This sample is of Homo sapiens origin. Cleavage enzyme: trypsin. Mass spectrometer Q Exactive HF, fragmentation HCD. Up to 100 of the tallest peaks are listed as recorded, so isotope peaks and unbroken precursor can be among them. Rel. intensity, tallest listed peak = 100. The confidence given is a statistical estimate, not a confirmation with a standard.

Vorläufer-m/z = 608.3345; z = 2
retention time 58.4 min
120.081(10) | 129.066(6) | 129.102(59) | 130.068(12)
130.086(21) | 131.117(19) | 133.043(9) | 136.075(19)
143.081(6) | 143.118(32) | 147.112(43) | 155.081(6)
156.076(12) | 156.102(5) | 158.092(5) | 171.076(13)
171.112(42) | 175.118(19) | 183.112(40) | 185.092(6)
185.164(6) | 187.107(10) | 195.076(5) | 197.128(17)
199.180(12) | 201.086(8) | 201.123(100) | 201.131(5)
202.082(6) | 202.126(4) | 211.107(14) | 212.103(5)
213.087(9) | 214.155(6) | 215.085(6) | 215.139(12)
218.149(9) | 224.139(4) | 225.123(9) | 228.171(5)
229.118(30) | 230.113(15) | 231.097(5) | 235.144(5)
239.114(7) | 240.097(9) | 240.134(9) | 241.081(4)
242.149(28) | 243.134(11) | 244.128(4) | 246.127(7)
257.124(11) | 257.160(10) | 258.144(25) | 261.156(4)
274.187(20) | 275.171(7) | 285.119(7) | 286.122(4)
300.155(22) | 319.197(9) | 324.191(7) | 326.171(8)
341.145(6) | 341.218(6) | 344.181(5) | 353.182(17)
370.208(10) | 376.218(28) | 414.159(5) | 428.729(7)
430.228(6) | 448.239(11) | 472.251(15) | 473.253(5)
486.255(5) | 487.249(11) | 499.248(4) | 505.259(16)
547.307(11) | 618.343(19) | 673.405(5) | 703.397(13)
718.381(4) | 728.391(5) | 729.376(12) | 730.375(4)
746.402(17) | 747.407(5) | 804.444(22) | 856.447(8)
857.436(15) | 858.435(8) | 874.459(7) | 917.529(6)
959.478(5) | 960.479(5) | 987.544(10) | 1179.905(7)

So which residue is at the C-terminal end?
Lysine, K.

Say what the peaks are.
147.112 → y1
275.171 → y2
376.218 → y3
505.259 → y4
618.343 → y5
746.402 → y6
874.459 → y7
987.544 → y8
229.118 → b2
129.102 → y1-H2O
130.086 → y1-NH3
257.160 → y2-H2O
258.144 → y2-NH3
487.249 → y4-H2O
728.391 → y6-H2O
729.376 → y6-NH3
856.447 → y7-H2O
857.436 → y7-NH3
428.729 → y7-H2O++
211.107 → b2-H2O
324.191 → b3-H2O
201.123 → a2
326.171 → internal LET-H2O
341.218 → internal VLQ
344.181 → internal LET
370.208 → internal LQQ
499.248 → internal QQLE
202.126 → a2 isotope
730.375 → y6-NH3 isotope
747.407 → y6 isotope
858.435 → y7-NH3 isotope

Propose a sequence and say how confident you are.
EVLQQLETQK (99%)

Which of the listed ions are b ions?
b2.

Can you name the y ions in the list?
y1, y2, y3, y4, y5, y6, y7 and y8.